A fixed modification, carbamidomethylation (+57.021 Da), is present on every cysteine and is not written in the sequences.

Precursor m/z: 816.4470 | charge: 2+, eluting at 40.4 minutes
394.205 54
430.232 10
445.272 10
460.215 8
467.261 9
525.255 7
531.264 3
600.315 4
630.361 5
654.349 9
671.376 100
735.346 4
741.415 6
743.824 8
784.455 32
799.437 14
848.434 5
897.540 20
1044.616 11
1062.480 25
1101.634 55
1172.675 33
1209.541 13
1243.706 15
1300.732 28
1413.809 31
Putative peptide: AM(ox)LGAAGFIIPEALNK
Conf.: very strong
Mods: oxidation on M2
Formula: C74H122N18O21S
Error: +2.6 ppm
Backbone bonds with an ion: 10 of 15
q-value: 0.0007
Neutral mass: 1630.879 Da
Termini: one end was not made by the enzyme
Order taken from the database: A1-M2, P11-E12, A13-K16
Fragment assignments: y4 = 445.272, b5 = 460.215, b6-CH4SO = 467.261, b6 = 531.264, y6-NH3 = 654.349, y6 = 671.376, b8 = 735.346, y7 = 784.455, b9 = 848.434, y8 = 897.540, y9 = 1044.616, y10 = 1101.634, y11 = 1172.675, y12 = 1243.706, y13 = 1300.732, y14 = 1413.809

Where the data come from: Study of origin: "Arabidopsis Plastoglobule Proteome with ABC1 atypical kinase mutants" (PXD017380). Sample source (organism): Arabidopsis thaliana. Recorded for this sample: strain: Col-0; time: 2.5 weeks growth; medium: soil, 16 hour photoperiod. Digestion of the proteins employed trypsin. Source instrument: Q Exactive.